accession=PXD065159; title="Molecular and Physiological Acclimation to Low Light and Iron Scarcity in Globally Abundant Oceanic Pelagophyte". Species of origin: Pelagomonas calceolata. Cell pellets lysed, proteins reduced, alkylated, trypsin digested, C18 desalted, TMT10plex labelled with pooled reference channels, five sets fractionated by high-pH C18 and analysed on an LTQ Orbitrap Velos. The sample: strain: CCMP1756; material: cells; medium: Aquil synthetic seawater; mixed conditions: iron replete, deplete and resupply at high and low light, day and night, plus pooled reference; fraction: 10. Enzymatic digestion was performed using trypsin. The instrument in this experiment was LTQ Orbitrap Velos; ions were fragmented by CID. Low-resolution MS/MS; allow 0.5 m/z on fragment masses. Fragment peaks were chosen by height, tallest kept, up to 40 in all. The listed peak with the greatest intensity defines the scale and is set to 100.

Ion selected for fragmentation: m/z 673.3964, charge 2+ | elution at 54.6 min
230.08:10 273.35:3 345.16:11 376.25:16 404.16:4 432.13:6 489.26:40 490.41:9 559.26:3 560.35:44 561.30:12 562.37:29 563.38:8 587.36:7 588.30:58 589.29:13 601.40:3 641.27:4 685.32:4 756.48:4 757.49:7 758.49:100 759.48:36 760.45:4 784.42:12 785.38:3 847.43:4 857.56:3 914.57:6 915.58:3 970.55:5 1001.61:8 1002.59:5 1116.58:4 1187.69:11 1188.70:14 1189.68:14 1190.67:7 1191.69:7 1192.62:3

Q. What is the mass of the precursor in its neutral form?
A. 1344.778 Da; that is (m/z − 1.00728) times 2.

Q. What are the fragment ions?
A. [(376.25, "y1"), (562.37, "y2"), (758.49, "y4"), (857.56, "y5"), (914.57, "y6"), (1001.61, "y7"), (345.16, "b1"), (432.13, "b2"), (489.26, "b3"), (588.30, "b4"), (685.32, "b5"), (784.42, "b6"), (970.55, "b7"), (404.16, "a2"), (560.35, "a4"), (756.48, "a6"), (490.41, "b3 M+1"), (563.38, "y2 M+1"), (589.29, "b4 M+1"), (759.48, "y4 M+1"), (785.38, "b6 M+1"), (915.58, "y6 M+1"), (1002.59, "y7 M+1")]

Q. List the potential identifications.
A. [TMT6plex]-DSGVPVWK[TMT6plex]
Certainty: 99%